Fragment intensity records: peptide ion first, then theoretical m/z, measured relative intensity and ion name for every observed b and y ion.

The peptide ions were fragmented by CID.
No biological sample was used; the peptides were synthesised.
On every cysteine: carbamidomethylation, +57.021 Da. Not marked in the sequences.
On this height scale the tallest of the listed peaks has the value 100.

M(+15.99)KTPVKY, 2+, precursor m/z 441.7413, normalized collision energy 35
182.081 : 29 y1
276.138 : 39 b2
310.176 : 42 y2
351.204 : 48 b6^2
368.224 : 1 y6^2
377.185 : 29 b3
474.238 : 1 b4
506.297 : 40 y4
573.307 : 100 b5
607.345 : 46 y5
701.401 : 35 b6
735.440 : 3 y6

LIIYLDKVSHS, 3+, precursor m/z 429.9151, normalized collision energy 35
227.175 : 11 b2
393.211 : 1 y7^2
474.743 : 8 y8^2
531.285 : 100 y9^2
587.827 : 13 y10^2
591.848 : 1 b10^2
785.415 : 2 y7

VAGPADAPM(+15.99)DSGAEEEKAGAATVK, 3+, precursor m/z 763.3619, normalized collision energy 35
511.251 : 4 b6
582.288 : 6 b7
617.362 : 2 y7
674.341 : 10 y14^2
731.855 : 4 y15^2
745.457 : 2 y8
805.372 : 2 y16^2
853.899 : 100 y17^2
889.417 : 49 y18^2
941.403 : 2 b10
946.931 : 35 y19^2
982.449 : 10 y20^2
1030.976 : 12 y21^2
1059.486 : 27 y22^2
1095.005 : 4 y23^2

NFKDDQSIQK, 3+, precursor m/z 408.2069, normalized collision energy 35
147.113 : 13 y1
238.147 : 10 y4^2
262.119 : 23 b2
275.171 : 17 y2
302.177 : 10 y5^2
310.637 : 13 b5^2
359.690 : 7 y6^2
374.667 : 33 b6^2
388.255 : 60 y3
390.214 : 47 b3
417.204 : 3 y7^2
418.183 : 7 b7^2
474.725 : 3 b8^2
475.287 : 100 y4
481.251 : 93 y8^2
538.754 : 17 b9^2
554.785 : 77 y9^2
603.346 : 13 y5
620.267 : 10 b5